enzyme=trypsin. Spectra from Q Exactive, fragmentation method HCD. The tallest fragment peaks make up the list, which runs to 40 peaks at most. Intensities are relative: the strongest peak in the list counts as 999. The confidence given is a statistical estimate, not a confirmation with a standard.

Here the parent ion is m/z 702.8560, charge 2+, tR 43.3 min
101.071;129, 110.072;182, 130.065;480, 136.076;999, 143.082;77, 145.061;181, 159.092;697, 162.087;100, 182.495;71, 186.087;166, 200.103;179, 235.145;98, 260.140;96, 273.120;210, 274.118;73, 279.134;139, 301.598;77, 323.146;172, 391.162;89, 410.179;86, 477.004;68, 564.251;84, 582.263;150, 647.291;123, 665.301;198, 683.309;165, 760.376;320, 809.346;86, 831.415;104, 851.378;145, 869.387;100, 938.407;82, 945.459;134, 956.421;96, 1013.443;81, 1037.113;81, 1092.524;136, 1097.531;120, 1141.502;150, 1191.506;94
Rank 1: AAGLFNAPASQMAR
How sure: very likely
Formula: C60H97N19O18S; Order not shown by the fragments: P8-R14
Peak annotations: 101.071 is immonium Q | 143.082 is b2 | 200.103 is b3 | 760.376 is y7 | 831.415 is y8 | 945.459 is y9 | 1092.524 is y10